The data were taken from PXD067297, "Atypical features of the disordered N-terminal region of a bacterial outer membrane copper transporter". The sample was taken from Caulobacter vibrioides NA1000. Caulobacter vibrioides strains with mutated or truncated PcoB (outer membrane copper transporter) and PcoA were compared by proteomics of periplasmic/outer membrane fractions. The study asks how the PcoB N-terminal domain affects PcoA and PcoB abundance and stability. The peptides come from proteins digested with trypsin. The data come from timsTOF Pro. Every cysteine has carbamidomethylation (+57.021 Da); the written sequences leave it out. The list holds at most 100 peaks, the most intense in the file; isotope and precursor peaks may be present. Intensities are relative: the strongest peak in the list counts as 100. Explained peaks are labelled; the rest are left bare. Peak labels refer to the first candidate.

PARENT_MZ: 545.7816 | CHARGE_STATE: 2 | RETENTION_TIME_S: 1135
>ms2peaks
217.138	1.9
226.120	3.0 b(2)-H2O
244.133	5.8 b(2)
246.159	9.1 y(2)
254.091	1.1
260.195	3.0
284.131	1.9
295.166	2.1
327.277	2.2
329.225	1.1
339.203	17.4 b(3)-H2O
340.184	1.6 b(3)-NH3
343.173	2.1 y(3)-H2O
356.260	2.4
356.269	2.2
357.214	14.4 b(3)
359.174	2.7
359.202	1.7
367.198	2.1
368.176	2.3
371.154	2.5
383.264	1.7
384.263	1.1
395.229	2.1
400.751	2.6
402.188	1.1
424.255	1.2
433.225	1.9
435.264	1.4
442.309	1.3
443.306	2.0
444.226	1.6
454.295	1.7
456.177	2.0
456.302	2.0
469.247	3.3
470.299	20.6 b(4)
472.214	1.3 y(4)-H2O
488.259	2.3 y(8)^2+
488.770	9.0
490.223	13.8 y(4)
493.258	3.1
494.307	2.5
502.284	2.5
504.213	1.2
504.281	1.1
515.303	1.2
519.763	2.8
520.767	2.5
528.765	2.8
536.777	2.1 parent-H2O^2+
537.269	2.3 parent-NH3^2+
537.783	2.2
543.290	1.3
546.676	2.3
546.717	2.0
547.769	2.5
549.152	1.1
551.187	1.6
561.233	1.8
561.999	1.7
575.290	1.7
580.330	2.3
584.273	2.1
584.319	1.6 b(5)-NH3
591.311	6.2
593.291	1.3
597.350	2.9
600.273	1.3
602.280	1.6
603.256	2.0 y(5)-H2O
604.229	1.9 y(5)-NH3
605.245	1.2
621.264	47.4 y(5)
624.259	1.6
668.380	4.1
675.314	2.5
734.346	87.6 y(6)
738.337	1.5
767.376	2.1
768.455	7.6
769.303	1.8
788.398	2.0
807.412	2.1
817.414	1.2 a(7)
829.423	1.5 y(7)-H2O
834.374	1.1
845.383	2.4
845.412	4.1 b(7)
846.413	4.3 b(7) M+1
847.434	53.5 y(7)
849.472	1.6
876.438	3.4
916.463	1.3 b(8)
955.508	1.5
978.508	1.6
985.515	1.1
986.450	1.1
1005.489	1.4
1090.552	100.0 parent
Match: DKLLMEDAR
Assignment confidence: 99%
Modified residues: none
Chemical formula: C45H79N13O16S
Monoisotopic mass: 1089.5488 Da
Precursor error: -0.2 ppm
Matched intensity: 71%
Bonds covered: 7 of 8
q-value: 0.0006
From protein: Type I secretion outer membrane protein RsaFa (rsaFa, A0A0H3C731)
Precursor neutral mass: 1089.549 Da
Order taken from the database: E6-D7